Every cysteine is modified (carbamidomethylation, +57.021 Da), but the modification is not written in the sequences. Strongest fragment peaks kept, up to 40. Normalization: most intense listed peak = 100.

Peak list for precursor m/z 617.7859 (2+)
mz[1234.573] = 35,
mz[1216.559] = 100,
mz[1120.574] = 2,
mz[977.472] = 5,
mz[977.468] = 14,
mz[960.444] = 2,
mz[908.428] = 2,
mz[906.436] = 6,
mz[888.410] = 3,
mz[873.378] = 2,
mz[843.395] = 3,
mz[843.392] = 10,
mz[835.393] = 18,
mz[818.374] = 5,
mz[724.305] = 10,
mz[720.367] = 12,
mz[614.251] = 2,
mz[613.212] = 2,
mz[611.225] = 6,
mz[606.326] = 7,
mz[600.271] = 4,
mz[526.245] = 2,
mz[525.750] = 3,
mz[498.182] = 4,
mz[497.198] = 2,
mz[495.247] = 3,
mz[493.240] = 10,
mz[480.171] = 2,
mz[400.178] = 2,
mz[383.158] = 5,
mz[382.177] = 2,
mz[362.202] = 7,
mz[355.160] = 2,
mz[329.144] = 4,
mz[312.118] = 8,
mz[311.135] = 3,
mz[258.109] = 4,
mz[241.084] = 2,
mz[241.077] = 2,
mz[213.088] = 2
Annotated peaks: 362.202 [y_4], 493.240 [y_5 +M], 606.326 [y_6 +L], 720.367 [y_7 +N], 835.393 [y_8 +D], 906.436 [y_9 +A], 977.472 [y_10 +A], 258.109 [b_2 +QE], 329.144 [b_3 +A], 400.178 [b_4 +A], 873.378 [b_8], 818.374 [y_8-NH3], 888.410 [y_9-H2O], 960.444 [y_10-NH3], 241.084 [b_2-NH3], 311.135 [b_3-H2O], 312.118 [b_3-NH3], 382.177 [b_4-H2O], 383.158 [b_4-NH3], 497.198 [b_5-H2O], 498.182 [b_5-NH3], 1234.573 [precursor]
Best hit: QEAADNLMSAGK (0.99)
Modified residues: none
Molecular formula: C49H83N15O20S
Intensity explained: 46%
Bond coverage: 7 of 11
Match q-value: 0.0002
Protein match: Fructose-bisphosphate aldolase (Amuc_0721, B2UQ23)
Neutral mass: 1233.557 Da

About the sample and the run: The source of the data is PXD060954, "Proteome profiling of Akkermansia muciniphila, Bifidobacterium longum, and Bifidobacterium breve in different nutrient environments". Organism: Akkermansia muciniphila ATCC BAA-835. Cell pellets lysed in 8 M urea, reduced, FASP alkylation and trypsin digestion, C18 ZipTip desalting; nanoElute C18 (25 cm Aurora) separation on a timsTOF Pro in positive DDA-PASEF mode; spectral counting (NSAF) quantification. Conditions of this sample: strain: ATCC BAA-835; treatment: monoculture; medium: BHI base medium; material: cell pellet; time: 24 h. Proteolysis: trypsin. Instrument used: timsTOF Pro.